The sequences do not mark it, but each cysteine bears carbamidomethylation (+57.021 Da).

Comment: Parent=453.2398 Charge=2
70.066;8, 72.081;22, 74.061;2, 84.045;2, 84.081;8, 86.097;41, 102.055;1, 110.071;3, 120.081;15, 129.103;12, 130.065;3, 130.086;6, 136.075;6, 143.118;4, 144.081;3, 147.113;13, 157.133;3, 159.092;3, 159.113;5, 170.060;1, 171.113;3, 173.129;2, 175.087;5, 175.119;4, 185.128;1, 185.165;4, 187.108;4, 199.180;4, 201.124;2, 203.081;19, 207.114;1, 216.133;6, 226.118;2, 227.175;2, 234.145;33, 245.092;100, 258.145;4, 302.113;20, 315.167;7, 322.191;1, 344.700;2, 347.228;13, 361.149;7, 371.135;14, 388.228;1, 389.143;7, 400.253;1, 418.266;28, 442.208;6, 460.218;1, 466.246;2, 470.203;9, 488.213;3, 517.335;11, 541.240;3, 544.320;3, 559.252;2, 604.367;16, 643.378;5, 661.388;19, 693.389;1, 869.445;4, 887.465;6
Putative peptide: FN[-17.0265]GSVAISK
Confidence in the match: 75%
Alternatives: none
Precursor neutral mass: 904.465 Da
Labelled peaks:
* 245.09 = b2
* 86.10 = imm(L/I)
* 234.15 = y2
* 418.27 = y4
* 72.08 = imm(V)
* 302.11 = b3
* 661.39 = y7
* 604.37 = y6
* 120.08 = imm(F)
* 371.14 = b4-H2O
* 147.11 = y1
* 347.23 = y3
* 129.10 = y1-H2O
* 517.34 = y5
* 470.20 = b5-H2O
* 84.08 = imm(K-NH3)
* 389.14 = b4
* 361.15 = a4
* 315.17 = int. GSVA
* 130.09 = y1-NH3
* 216.13 = y2-H2O
* 643.38 = y7-H2O
* 159.11 = int. SV-CO
* 258.15 = int. SVA
* 187.11 = int. SV
* 143.12 = int. VA-CO
* 157.13 = int. AI-CO
* 488.21 = b5
* 171.11 = int. VA
* 541.24 = b6-H2O
* 559.25 = b6
* 201.12 = y4-NH3 2+
* 400.25 = y4-H2O
* 322.19 = y7-H2O 2+
* 460.22 = a5
* 185.13 = int. AI

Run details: The specimen is from Arabidopsis thaliana. Conditions of this sample: strain: Col-0; material: root; treatment: biotin 150 µM, 1 h; extract: streptavidin pull-down of biotinylated proteins. Protein cleavage by trypsin. The spectra were recorded on Q Exactive HF. Charge deconvolution was applied to those fragments whose charge was readable.